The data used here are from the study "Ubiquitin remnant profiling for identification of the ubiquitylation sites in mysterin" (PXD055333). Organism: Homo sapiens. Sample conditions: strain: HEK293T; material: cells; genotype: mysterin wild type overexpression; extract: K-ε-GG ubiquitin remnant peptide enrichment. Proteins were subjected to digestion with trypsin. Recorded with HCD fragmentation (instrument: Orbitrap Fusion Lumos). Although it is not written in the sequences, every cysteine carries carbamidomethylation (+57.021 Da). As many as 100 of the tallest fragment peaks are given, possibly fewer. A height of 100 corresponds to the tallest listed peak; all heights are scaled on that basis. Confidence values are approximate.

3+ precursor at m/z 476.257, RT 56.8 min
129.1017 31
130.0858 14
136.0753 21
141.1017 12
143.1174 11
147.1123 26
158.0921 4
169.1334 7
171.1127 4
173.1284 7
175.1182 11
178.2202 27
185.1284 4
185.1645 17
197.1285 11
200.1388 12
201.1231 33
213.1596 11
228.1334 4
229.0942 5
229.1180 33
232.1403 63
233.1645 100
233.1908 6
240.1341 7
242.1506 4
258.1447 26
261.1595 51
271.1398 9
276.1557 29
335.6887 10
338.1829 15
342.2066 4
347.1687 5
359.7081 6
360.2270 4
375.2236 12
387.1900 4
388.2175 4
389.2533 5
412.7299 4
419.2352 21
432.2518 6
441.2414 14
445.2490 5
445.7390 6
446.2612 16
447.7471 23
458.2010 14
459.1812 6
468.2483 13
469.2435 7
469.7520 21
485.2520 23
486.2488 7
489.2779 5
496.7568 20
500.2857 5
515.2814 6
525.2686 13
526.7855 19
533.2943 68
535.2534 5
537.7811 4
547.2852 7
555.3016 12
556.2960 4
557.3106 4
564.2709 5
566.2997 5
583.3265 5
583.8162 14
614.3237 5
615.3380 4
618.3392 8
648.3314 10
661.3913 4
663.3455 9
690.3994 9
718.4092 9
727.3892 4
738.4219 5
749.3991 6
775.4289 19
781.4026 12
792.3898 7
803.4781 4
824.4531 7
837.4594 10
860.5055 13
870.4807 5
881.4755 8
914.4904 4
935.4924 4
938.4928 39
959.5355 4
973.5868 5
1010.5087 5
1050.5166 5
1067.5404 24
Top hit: FLVEYK[GG]SAVEK
Certainty: 99%
Not ruled out: none found
Modifications: a diglycine remnant of ubiquitin on K6
Matched intensity: 53%
Bonds covered: 9 of 10
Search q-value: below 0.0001
Protein match: Histone acetyltransferase type B catalytic subunit (HAT1, O14929)
Precursor neutral mass: 1425.749 Da
Residues whose order the peaks leave open: F1-L2
Fragment ions:
| m/z | ion |
|---|---|
| 233.1645 | a2 |
| 533.2943 | y5 |
| 261.1595 | b2 |
| 938.4928 | y7 |
| 201.1231 | internal VE-CO |
| 229.1180 | internal VE |
| 129.1017 | y1-H2O |
| 276.1557 | y2 |
| 258.1447 | y2-H2O |
| 147.1123 | y1 |
| 1067.5404 | y8 |
| 447.7471 | b6++ |
| 469.7520 | y7++ |
| 136.0753 | imm. Y |
| 775.4289 | y6 |
| 185.1645 | internal LV-CO |
| 446.2612 | y4 |
| 130.0858 | y1-NH3 |
| 583.8162 | y9++ |
| 525.2686 | y8-H2O++ |
| 375.2236 | y3 |
| 213.1596 | internal LV |
| 143.1174 | internal AV-CO |
| 515.2814 | y5-H2O |
| 1050.5166 | y8-NH3 |
| 489.2779 | b4 |
| 500.2857 | internal K[GG]SAV |
| 535.2534 | internal EYK[GG] |
| 388.2175 | y6++ |
| 171.1127 | internal AV |
| 360.2270 | b3 |
| 387.1900 | internal SAVE |